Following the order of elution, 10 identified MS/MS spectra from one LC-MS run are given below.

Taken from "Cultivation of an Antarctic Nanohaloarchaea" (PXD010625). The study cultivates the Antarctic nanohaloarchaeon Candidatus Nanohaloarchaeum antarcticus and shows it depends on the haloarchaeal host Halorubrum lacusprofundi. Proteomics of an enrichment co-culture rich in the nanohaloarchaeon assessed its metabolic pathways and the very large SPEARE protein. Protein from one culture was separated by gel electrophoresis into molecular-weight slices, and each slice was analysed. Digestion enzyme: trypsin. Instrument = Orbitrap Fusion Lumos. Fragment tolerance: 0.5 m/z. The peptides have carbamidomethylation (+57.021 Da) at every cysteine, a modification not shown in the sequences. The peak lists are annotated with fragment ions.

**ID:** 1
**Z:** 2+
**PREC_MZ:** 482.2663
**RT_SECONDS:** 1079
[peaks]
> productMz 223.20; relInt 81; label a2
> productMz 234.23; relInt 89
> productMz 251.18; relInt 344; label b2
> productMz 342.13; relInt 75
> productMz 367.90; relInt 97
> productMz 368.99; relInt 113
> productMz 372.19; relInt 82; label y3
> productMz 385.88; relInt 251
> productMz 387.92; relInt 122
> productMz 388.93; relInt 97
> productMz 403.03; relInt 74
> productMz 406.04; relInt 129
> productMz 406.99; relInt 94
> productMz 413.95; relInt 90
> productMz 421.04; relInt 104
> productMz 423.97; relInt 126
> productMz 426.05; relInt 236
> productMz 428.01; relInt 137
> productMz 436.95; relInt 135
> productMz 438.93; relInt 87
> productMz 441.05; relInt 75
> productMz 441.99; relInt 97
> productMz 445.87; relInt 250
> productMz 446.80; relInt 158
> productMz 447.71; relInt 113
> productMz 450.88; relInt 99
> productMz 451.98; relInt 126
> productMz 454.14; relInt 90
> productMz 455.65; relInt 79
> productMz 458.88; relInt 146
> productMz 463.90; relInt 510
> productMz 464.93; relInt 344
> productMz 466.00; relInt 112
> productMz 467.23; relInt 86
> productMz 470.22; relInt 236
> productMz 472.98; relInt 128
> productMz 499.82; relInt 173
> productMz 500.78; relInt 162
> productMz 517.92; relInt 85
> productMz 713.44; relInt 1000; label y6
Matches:
1. LHPDEKPK (0.85)
Elemental formula: C43H70N12O13
Theoretical neutral mass: 962.5185 Da
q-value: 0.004

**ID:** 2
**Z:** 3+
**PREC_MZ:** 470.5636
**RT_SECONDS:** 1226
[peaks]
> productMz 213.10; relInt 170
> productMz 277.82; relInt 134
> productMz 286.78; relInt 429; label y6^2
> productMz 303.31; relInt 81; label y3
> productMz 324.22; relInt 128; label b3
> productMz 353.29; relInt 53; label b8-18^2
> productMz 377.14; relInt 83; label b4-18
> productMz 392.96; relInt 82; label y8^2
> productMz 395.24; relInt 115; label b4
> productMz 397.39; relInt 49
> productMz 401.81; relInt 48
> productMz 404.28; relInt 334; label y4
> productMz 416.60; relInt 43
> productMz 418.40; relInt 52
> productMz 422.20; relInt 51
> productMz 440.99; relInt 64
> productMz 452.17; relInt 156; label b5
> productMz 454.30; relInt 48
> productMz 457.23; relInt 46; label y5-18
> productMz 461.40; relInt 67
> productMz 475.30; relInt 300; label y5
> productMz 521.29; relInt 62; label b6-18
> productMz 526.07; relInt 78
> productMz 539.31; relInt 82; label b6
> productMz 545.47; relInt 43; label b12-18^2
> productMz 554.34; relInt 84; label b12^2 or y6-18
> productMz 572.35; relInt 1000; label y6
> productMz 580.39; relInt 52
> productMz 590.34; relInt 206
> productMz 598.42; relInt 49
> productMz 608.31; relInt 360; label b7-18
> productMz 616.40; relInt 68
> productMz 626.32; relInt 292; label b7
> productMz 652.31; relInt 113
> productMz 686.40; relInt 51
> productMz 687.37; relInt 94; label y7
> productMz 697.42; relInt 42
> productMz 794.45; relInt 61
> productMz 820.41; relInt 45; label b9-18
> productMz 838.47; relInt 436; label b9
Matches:
1. SVHAGSSPDPATGAR (0.99)
Elemental formula: C57H92N20O22
Theoretical neutral mass: 1408.6695 Da
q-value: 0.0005

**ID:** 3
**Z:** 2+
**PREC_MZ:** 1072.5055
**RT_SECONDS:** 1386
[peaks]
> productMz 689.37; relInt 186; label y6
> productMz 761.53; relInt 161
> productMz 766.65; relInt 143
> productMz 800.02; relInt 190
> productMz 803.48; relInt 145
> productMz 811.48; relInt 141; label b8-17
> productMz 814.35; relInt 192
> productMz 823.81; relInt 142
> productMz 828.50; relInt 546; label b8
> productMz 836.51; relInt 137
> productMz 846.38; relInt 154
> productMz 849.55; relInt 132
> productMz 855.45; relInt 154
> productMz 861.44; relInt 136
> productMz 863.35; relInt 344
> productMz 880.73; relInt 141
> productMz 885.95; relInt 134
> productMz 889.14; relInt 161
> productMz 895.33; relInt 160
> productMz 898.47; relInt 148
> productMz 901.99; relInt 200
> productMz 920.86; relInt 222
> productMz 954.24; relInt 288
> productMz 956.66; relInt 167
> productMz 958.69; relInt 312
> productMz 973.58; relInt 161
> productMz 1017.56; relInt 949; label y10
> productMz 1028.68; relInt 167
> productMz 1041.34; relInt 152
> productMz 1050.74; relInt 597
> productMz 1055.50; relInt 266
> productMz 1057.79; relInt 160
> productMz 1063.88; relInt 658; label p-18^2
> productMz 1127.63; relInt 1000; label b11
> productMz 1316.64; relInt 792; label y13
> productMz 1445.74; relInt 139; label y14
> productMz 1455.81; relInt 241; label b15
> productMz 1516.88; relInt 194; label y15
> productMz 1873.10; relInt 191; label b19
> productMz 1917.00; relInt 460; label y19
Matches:
1. ARPATMAEPSDGAAETTSQPR (0.90)
Elemental formula: C86H142N28O34S
Theoretical neutral mass: 2142.9964 Da
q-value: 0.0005

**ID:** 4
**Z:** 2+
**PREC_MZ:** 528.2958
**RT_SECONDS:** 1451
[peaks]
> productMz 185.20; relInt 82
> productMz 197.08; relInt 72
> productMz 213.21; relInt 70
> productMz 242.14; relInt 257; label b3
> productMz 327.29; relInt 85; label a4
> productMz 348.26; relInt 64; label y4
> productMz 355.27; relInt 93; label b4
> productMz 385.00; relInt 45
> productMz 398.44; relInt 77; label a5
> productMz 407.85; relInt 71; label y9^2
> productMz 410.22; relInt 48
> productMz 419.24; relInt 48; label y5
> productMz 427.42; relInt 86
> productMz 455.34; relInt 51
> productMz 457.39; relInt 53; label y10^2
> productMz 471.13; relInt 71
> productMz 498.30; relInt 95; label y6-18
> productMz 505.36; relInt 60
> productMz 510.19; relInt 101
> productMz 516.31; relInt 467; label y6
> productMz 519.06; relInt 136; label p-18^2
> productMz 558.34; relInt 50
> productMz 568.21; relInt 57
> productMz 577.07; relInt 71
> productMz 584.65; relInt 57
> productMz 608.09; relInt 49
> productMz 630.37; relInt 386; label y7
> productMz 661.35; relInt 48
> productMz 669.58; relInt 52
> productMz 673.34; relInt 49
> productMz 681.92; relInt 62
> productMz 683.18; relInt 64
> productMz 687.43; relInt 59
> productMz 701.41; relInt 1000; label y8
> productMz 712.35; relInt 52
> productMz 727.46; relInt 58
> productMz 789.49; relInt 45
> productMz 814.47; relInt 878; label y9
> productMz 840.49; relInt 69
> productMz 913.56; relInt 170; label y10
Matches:
1. AAVLANPAGSGK (0.99)
Elemental formula: C45H78N14O15
Theoretical neutral mass: 1054.5771 Da
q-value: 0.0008

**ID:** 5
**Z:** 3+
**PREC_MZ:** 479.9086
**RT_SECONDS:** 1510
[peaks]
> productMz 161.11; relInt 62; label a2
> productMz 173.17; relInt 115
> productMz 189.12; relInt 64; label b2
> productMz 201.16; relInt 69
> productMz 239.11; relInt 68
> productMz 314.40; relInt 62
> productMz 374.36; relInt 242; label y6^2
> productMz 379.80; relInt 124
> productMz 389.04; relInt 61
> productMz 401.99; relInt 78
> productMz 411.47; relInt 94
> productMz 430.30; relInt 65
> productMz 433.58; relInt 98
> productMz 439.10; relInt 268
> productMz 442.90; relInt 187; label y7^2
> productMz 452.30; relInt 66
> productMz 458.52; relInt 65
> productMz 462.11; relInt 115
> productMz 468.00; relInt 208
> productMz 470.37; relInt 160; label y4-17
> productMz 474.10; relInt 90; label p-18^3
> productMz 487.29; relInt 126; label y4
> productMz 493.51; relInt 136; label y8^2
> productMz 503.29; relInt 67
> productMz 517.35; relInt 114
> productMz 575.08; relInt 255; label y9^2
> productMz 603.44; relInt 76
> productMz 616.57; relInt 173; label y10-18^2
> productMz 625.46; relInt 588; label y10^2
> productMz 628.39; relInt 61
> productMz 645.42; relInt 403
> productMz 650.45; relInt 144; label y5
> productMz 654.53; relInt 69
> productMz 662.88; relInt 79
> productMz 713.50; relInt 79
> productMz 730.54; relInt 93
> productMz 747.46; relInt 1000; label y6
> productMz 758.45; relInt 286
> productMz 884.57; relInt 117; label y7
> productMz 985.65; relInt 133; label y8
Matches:
1. STTYTHPYQLAR (0.99)
Elemental formula: C64H96N18O20
Theoretical neutral mass: 1436.7048 Da
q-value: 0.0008

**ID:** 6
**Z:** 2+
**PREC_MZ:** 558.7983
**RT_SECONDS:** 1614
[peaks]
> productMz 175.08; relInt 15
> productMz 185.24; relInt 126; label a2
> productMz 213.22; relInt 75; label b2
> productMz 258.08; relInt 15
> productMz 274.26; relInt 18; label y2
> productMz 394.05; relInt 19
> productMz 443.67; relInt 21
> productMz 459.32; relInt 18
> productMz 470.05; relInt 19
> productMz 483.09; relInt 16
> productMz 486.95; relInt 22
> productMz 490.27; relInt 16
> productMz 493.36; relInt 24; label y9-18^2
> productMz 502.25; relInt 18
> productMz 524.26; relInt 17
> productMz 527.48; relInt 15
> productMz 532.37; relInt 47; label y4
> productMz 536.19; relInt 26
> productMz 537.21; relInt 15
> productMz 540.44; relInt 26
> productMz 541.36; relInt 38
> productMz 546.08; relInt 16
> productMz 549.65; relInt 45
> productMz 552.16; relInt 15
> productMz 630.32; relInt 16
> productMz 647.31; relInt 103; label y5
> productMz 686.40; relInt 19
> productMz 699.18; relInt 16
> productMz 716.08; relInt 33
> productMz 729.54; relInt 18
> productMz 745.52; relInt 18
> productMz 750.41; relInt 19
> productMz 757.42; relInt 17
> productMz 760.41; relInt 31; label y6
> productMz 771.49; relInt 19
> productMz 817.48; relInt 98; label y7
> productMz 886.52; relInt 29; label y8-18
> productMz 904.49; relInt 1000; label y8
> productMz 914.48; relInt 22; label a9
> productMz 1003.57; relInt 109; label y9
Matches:
1. IVSGIDEEVR (0.99)
Elemental formula: C47H81N13O18
Theoretical neutral mass: 1115.5823 Da
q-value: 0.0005

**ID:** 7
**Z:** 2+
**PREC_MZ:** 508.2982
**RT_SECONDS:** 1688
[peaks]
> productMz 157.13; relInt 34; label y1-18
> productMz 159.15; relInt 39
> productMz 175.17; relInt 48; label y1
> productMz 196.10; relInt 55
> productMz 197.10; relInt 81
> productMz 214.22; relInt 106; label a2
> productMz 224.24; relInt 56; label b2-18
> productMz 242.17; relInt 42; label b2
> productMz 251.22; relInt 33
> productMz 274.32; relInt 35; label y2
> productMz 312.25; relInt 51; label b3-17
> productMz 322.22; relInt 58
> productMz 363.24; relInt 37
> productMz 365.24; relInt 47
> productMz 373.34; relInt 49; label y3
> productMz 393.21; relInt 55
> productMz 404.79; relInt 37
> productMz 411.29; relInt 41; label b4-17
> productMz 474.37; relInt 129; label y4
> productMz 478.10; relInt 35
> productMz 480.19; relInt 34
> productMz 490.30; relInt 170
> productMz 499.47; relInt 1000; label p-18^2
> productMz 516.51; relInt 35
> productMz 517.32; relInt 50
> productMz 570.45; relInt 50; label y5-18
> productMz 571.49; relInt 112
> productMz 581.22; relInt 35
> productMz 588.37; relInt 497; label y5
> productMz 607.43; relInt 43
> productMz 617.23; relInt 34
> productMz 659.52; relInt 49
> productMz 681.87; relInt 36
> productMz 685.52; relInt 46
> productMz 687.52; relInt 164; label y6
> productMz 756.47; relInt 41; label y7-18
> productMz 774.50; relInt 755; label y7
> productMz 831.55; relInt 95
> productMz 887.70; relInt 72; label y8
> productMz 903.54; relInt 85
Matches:
1. QLSVNTVVR (0.99)
Elemental formula: C43H78N14O14
Theoretical neutral mass: 1014.5822 Da
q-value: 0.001

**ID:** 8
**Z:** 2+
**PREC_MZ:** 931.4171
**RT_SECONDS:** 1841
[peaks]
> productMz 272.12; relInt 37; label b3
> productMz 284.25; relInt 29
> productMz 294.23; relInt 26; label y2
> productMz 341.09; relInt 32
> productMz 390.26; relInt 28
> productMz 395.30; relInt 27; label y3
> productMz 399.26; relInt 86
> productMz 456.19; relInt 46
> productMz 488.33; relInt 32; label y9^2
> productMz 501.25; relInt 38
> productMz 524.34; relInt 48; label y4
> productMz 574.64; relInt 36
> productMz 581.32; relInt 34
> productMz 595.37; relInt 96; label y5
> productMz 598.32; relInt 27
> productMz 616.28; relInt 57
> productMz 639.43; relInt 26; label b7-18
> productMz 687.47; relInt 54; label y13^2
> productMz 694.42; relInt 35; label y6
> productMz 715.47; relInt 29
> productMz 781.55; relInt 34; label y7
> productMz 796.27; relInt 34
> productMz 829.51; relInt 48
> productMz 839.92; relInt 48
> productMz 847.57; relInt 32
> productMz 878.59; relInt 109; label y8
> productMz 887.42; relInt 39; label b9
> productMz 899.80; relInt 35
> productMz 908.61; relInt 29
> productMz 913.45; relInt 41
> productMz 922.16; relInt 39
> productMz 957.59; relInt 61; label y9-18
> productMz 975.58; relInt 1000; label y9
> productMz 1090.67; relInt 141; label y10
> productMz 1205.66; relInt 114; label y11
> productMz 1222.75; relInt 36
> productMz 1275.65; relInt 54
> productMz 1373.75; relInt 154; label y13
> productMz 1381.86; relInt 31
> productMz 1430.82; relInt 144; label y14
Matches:
1. GDVCGPADDPPSVAETFK (0.99)
Elemental formula: C79H120N20O30S
Theoretical neutral mass: 1860.8200 Da
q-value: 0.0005

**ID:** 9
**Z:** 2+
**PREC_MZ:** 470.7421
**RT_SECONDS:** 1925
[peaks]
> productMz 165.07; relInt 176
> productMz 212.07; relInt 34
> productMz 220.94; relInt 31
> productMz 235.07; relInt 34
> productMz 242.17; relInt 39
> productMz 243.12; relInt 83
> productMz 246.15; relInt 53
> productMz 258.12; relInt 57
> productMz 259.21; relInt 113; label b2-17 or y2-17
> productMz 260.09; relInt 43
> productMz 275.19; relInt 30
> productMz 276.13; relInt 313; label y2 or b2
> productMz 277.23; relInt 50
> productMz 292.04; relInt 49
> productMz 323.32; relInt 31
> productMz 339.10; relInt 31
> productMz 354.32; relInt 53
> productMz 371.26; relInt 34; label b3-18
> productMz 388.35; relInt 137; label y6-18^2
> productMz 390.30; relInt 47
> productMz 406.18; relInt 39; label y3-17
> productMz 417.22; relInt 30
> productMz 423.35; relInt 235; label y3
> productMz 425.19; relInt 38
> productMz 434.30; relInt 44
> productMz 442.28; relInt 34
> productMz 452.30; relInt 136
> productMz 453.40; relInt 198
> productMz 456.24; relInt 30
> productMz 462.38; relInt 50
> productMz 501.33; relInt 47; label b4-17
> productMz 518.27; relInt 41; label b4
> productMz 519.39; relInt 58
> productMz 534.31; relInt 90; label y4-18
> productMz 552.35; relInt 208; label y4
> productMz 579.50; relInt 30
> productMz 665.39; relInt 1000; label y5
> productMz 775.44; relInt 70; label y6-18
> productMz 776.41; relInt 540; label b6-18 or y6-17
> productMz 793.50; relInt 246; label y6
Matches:
1. FQIEFEK (0.99)
Elemental formula: C45H65N9O13
Theoretical neutral mass: 939.4702 Da
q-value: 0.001

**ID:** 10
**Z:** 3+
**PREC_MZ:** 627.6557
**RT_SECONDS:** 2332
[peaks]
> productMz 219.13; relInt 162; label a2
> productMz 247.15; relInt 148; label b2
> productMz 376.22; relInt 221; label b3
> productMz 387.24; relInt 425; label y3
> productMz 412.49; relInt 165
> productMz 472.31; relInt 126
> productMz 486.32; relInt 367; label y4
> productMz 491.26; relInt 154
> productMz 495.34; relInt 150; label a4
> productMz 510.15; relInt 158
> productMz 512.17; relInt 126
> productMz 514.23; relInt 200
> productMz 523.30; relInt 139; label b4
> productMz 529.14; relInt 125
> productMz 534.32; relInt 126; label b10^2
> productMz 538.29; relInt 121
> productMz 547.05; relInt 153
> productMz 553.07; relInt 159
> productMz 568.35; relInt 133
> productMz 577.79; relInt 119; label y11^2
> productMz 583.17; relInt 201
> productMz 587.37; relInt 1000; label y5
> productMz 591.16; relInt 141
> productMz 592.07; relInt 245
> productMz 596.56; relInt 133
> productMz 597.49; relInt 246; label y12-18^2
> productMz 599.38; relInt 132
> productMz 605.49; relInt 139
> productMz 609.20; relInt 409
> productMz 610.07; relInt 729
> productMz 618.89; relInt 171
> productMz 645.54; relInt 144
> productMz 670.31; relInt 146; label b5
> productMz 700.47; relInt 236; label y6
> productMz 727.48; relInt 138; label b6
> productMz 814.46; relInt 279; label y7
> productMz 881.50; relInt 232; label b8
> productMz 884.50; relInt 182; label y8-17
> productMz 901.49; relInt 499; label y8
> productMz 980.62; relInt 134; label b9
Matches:
1. FVEFFGPGVSNLTVPDR (0.99)
Elemental formula: C88H129N21O25
Theoretical neutral mass: 1879.9468 Da
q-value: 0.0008